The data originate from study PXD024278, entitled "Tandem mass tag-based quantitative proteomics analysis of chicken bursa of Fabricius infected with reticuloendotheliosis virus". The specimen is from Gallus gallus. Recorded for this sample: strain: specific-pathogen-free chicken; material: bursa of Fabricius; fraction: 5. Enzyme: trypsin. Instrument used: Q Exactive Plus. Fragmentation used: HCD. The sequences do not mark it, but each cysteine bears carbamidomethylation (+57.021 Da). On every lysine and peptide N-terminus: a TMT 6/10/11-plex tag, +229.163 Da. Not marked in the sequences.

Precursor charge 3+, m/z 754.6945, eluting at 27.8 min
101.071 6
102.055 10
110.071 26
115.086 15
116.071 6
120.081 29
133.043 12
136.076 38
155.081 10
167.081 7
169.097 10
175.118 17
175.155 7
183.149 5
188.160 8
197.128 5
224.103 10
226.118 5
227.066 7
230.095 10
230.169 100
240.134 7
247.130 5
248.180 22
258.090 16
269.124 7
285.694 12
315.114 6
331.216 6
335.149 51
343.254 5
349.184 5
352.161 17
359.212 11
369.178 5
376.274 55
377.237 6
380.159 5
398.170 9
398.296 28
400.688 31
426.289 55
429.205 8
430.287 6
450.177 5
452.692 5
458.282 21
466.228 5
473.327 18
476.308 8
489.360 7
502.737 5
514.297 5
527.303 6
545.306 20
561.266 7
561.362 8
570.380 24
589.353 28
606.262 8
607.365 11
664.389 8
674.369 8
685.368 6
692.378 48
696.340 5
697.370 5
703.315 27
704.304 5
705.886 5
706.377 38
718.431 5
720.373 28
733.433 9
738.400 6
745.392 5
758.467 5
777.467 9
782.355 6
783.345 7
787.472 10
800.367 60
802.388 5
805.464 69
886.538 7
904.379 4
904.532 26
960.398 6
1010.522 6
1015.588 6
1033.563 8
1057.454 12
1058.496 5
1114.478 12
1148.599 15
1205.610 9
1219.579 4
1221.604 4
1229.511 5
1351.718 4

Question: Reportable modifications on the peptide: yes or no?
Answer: Modifications to report: none.

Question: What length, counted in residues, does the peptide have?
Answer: 18 residues.

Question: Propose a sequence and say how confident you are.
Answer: EVSFLVEDGPCPPGVDCR
Certainty: 99%

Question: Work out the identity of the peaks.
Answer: {"230.17": "intact tag", "805.46": "b5", "800.37": "y7", "335.15": "y2", "692.38": "b4", "400.69": "y7^2", "120.08": "Imm-F", "703.32": "y6", "904.53": "b6", "458.28": "b2", "545.31": "b3", "352.16": "y6^2", "175.12": "y1", "1148.60": "b8", "133.04": "Imm-C(cam)", "1114.48": "y10", "1057.45": "y9", "359.21": "b1", "102.06": "Imm-E", "777.47": "a5", "1205.61": "b9", "674.37": "b4-H2O", "606.26": "y5", "1033.56": "b7", "783.35": "y7-NH3", "527.30": "b3-H2O", "782.36": "y7-H2O", "331.22": "a1", "960.40": "y8", "315.11": "internal GPC", "430.29": "a2", "369.18": "internal PGVD", "1229.51": "y11", "466.23": "internal PPGVD", "450.18": "y3"}

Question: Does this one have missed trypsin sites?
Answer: No site was missed.

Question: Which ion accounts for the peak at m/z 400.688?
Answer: The annotation at m/z 400.688 is y7^2, which stands for the last 7 residues (PPGVDCR), charge 2+.

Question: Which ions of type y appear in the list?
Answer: y1, y2, y3, y5, y6, y7, y8, y9, y10 and y11.